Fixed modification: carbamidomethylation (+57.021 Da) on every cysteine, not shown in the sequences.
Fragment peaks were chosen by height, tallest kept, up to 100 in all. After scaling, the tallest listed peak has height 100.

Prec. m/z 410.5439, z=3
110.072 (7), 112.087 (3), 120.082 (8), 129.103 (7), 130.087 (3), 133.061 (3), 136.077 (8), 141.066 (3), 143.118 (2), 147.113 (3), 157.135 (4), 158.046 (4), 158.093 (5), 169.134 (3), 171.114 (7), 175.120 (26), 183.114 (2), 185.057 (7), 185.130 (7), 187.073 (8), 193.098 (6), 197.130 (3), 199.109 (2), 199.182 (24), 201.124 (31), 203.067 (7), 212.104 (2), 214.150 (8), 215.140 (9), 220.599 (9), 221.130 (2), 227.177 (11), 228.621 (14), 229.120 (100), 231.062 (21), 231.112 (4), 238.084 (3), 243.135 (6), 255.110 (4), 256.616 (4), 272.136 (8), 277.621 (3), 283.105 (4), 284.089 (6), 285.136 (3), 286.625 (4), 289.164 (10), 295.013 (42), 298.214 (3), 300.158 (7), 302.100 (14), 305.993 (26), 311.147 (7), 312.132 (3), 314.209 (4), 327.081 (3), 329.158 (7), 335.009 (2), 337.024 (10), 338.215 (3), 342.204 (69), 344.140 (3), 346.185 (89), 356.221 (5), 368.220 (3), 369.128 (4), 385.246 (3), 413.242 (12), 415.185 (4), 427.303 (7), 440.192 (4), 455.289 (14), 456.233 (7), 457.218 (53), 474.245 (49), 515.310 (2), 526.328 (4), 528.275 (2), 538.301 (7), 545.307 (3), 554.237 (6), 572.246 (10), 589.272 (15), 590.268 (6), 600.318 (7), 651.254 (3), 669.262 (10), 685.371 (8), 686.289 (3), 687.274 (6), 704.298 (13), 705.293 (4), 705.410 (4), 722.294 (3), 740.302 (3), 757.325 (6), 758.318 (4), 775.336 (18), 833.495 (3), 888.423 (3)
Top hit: VEIIAN[Deamidated]DQGNR (confidence 0.70); else VEILAN[Deamidated]DQGNR (confidence 0.30)
The sequence fits with Ile and with Leu.
Marked peaks for the leading candidate:
immonium R-17: 112.087
int(IA-28): 157.135
y1-17: 158.093
y1: 175.120
int(IA): 185.130
int(AN[Deamidated]): 187.073
int(II-28): 199.182
a2: 201.124
int(N[Deamidated]D-28): 203.067
int(EI-28): 215.140
int(II): 227.177
b2: 229.120
int(N[Deamidated]D): 231.062
int(EI): 243.135
y2-17: 272.136
y5-17(2+): 286.625
y2: 289.164
int(IIA): 298.214
int(IAN[Deamidated]): 300.158
int(AN[Deamidated]D): 302.100
a3: 314.209
y3-17: 329.158
b3: 342.204
y6-17(2+): 344.140
y3: 346.185
int(EII): 356.221
int(IIAN[Deamidated]): 413.242
int(IAN[Deamidated]D): 415.185
b4: 455.289
y4-18: 456.233
y4-17: 457.218
y4: 474.245
b5: 526.328
y5-17: 572.246
y5: 589.272
y6-18: 686.289
y6-17: 687.274
y6: 704.298
y7-18: 757.325
y7-17: 758.318
y7: 775.336
y8: 888.423

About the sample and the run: The sample was prepared from Homo sapiens. Proteins were digested with trypsin. Fragmentation technique: HCD.